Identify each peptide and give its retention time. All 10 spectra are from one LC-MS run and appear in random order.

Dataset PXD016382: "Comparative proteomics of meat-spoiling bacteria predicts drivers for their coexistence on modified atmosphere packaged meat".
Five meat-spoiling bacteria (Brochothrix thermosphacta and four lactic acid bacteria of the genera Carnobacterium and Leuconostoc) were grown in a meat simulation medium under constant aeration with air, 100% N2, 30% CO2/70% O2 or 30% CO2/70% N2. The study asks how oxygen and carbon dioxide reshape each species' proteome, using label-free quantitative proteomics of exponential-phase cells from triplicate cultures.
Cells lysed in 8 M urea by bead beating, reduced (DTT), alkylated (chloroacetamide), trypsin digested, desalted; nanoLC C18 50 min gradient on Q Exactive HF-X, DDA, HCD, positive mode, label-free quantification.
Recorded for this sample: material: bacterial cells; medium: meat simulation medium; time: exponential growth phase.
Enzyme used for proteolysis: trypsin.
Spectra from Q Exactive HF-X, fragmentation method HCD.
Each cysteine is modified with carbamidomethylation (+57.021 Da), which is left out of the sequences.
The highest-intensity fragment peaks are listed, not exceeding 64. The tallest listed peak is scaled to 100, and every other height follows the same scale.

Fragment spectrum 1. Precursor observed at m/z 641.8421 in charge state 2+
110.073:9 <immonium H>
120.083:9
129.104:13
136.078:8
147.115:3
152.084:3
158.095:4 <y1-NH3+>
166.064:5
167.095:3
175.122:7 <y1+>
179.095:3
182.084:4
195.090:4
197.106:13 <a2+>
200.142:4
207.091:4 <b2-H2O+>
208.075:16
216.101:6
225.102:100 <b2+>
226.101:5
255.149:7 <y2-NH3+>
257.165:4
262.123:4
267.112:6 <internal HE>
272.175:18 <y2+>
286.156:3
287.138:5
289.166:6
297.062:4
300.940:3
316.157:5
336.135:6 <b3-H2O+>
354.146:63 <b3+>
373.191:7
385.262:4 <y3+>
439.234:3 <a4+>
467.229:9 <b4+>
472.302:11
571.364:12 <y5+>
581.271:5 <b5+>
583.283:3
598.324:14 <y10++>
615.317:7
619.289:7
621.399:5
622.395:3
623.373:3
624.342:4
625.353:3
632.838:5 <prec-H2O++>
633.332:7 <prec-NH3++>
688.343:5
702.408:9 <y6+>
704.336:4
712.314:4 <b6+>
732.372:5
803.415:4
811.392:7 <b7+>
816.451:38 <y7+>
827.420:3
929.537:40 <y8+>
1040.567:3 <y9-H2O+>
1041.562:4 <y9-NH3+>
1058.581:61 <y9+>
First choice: SHEINMVSIPR (confidence 0.99)
Retention time: 40.1 min

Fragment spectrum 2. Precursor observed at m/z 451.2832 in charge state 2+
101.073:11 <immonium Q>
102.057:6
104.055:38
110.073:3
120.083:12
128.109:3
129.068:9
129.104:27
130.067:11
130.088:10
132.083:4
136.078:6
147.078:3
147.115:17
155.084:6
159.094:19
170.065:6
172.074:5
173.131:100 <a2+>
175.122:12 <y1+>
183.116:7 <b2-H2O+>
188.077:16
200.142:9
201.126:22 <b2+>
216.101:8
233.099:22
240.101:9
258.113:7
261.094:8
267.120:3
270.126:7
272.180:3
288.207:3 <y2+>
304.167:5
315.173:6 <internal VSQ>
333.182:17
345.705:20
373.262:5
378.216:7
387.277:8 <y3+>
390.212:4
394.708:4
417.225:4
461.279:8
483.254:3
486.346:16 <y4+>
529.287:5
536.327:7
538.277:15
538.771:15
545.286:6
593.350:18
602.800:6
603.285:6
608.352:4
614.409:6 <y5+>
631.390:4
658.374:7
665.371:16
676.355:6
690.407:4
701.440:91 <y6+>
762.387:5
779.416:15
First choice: TVSQVVLR (confidence 0.99)
Looks chimeric with: MEQWNGFKGEK, 3+, precursor 451.89. Ions: 147.115: y1+; 261.094: b2+; 333.182: y3+; 461.279: y4+; 608.352: y5+; 665.371: y6+; 779.416: y7+
Retention time: 35.6 min

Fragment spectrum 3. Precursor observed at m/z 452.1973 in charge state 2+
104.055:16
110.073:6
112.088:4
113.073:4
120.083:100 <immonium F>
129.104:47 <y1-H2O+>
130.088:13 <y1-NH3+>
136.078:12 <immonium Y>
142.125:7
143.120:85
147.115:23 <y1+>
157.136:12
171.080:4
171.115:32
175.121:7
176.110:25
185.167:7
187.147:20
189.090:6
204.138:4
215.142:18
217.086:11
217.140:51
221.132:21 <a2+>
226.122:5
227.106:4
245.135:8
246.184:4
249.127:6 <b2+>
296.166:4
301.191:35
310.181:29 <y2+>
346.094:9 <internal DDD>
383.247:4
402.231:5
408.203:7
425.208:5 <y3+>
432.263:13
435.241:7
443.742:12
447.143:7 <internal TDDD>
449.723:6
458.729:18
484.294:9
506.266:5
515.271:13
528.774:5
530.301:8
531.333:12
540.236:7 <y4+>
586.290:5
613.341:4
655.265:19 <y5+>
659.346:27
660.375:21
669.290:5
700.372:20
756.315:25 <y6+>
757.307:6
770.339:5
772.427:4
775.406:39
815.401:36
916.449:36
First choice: FTDDDYK (confidence 0.99)
Looks chimeric with: MIEASAPGK, 2+, precursor 452.24. Ions: 204.138: y2+; 245.135: b2+; 301.191: y3+; 530.301: y6+; 659.346: y7+; 772.427: y8+
Retention time: 28.5 min

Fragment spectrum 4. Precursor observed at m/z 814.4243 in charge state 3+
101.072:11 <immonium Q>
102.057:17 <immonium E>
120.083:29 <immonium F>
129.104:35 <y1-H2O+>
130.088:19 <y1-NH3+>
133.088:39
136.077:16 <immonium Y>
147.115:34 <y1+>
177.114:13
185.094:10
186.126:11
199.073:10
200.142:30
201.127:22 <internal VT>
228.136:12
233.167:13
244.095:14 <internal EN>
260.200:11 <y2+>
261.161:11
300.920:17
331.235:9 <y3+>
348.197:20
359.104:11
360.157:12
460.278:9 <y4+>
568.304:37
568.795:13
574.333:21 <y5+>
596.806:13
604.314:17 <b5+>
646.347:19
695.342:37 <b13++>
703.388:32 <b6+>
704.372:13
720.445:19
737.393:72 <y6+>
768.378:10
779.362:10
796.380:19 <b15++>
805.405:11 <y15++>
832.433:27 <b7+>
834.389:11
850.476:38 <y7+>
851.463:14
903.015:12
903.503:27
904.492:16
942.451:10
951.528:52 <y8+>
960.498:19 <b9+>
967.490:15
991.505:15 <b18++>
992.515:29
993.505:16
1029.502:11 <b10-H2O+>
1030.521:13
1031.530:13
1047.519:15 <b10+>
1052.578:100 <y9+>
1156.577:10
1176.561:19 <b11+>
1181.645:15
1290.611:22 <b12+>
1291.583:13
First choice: KFEQAVEAGSENVTTLYNEAIK (confidence 0.99)
Retention time: 53.2 min

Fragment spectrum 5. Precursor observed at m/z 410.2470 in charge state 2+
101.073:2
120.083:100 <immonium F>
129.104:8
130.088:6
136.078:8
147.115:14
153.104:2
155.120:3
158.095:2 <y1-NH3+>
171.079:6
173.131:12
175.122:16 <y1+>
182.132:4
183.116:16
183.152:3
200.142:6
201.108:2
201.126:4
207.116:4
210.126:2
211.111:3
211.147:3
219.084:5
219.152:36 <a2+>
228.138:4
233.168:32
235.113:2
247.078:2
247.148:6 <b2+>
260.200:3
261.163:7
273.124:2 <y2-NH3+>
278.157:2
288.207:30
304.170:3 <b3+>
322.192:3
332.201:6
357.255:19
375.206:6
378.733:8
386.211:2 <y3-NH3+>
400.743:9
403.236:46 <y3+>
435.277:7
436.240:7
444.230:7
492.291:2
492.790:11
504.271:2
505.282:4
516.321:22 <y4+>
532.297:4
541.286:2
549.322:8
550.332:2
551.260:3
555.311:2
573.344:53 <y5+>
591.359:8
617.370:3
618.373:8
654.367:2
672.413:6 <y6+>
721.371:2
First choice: FVGIIDR (confidence 0.99)
Retention time: 42.7 min

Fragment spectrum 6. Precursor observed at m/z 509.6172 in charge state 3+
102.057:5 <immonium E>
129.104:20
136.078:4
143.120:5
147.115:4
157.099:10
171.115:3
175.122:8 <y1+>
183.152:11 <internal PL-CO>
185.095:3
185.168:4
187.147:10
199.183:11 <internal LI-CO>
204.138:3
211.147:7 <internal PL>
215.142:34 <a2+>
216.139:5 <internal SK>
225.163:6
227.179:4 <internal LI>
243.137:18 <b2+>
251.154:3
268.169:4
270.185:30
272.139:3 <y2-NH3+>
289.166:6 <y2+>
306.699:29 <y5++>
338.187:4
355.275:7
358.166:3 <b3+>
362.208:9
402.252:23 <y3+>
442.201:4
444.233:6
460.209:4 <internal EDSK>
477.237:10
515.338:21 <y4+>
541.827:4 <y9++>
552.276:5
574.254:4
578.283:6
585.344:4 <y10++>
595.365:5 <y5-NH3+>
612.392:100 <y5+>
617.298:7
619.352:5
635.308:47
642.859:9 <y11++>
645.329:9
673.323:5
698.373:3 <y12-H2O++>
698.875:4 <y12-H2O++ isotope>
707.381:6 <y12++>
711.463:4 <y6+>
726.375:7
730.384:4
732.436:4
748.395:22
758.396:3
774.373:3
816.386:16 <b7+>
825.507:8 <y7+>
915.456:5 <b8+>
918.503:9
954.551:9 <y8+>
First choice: LEDSKENVPLINR (confidence 0.99)
Retention time: 37.5 min

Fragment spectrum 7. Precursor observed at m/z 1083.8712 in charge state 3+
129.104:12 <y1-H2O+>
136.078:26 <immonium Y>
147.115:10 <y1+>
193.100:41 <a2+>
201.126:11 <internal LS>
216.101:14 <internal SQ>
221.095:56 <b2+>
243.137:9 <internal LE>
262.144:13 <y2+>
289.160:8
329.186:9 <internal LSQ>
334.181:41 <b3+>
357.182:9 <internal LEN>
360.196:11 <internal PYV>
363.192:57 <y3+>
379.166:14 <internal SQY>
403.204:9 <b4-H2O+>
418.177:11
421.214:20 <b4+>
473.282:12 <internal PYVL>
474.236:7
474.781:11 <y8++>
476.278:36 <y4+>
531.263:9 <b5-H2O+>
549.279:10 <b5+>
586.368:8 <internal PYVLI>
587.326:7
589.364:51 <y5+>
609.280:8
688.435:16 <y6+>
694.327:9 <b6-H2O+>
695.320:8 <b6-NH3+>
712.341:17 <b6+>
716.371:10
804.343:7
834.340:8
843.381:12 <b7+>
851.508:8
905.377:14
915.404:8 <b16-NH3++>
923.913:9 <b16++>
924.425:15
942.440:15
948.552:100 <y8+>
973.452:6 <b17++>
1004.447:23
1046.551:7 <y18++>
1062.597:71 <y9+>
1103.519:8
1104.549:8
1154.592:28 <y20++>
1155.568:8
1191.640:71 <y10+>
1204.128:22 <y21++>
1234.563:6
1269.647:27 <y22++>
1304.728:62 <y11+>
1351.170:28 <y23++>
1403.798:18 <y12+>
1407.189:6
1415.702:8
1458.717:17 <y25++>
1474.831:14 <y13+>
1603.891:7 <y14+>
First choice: GYLSQYMVTDNDKMEAVLENPYVLITDK (confidence 0.90)
Retention time: 62.8 min

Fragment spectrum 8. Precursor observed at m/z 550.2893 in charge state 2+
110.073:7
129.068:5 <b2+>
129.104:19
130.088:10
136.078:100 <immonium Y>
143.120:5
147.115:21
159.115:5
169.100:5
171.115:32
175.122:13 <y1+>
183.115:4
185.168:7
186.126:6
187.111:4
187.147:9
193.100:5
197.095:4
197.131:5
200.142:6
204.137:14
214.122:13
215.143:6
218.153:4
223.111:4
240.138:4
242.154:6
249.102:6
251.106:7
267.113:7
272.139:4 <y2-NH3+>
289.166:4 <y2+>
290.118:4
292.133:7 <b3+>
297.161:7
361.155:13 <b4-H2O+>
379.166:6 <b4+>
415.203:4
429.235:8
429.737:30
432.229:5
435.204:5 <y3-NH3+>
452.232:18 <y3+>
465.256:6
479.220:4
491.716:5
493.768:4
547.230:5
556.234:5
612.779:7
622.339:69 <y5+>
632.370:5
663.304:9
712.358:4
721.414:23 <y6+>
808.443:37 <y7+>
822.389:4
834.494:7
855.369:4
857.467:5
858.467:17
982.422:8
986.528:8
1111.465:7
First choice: AGYSVAVYNR (confidence 0.99)
Retention time: 35.9 min

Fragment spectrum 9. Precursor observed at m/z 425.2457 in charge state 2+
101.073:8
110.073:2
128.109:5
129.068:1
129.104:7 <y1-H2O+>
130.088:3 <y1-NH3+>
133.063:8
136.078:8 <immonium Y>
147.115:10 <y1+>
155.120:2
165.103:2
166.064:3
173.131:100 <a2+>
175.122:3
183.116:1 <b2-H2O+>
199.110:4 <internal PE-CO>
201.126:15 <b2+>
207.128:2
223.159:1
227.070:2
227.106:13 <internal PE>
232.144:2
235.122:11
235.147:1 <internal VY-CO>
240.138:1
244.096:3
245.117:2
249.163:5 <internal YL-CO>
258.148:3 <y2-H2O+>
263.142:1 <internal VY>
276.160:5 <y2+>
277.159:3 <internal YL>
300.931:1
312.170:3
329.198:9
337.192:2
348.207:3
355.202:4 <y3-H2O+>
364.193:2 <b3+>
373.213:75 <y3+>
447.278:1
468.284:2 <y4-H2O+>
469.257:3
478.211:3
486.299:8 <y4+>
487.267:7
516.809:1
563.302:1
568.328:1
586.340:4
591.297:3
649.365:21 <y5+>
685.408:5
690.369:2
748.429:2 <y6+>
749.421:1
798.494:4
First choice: TVYLPEK (confidence 0.99)
Looks chimeric with: DQPHIVVGTPGR, 3+, precursor 425.90. Ions: 175.122: y1+; 232.144: y2+; 244.096: b2+; 329.198: y3+; 478.211: b4+; 487.267: y5+; 586.340: y6+; 591.297: b5+; 685.408: y7+; 690.369: b6+; 798.494: y8+
Retention time: 34.8 min

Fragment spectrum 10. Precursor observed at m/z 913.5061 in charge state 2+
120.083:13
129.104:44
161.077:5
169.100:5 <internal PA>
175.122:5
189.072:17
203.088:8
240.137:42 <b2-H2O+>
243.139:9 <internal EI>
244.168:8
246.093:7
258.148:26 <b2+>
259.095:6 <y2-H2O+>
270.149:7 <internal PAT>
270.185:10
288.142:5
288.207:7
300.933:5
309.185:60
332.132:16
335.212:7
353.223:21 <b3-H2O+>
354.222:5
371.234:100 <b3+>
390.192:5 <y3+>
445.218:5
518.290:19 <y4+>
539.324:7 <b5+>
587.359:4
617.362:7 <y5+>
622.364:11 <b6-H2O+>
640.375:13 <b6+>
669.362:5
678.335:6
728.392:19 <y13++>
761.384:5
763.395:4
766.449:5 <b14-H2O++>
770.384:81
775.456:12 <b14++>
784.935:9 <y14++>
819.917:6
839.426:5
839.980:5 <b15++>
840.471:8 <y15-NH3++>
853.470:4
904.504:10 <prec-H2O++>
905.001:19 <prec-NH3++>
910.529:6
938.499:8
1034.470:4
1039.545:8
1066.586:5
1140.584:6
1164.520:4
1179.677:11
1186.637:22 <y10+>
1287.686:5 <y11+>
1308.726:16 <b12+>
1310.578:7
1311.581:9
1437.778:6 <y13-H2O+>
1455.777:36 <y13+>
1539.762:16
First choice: EKLPATPTEEIVKIEE (confidence 0.99)
Retention time: 47.1 min